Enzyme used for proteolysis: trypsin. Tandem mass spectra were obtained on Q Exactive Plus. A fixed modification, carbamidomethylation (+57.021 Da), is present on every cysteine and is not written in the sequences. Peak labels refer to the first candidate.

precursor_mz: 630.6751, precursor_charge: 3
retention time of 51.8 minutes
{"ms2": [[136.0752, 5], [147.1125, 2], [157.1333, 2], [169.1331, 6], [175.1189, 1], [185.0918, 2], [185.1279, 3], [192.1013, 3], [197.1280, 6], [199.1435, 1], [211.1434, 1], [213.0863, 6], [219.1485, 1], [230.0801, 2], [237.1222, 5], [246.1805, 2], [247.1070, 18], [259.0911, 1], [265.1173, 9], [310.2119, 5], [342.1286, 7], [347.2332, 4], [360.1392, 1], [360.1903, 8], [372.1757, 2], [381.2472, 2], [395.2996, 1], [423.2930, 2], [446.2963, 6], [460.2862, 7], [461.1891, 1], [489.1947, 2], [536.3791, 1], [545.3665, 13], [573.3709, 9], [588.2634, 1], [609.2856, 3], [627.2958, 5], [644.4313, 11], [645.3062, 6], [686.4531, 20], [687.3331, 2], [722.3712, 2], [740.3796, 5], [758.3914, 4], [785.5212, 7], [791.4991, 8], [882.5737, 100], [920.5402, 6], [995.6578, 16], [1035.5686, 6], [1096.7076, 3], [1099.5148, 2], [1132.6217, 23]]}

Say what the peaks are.
147.11: y1 +K
246.18: y2 +V
446.30: y4 +VT
545.37: y5 +V
644.43: y6 +V
791.50: y7 +F
920.54: y8 +E
1035.57: y9 +D
1132.62: y10 +P
185.13: b2 +LA
645.31: b6
758.39: b7 +L
1099.51: b10 +PDE
627.30: b6-H2O
740.38: b7-H2O
157.13: a2
342.13: int PDE
360.14: int TEE
372.18: int EEL
461.19: int TTEE
489.19: int PDEF
588.26: int PDEFV
687.33: int PDEFVV

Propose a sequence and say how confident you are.
1. LATTEELPDEFVVVTVK (99%)

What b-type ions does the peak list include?
b2, b6, b7 and b10.

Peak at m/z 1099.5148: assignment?
The identity of the m/z 1099.5148 peak is b10: the first 10 residues (LATTEELPDE), charge 1+.

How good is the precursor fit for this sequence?
The deviation from the calculated m/z of 630.6751 is +0.1 ppm.

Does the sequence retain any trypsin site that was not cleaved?
No.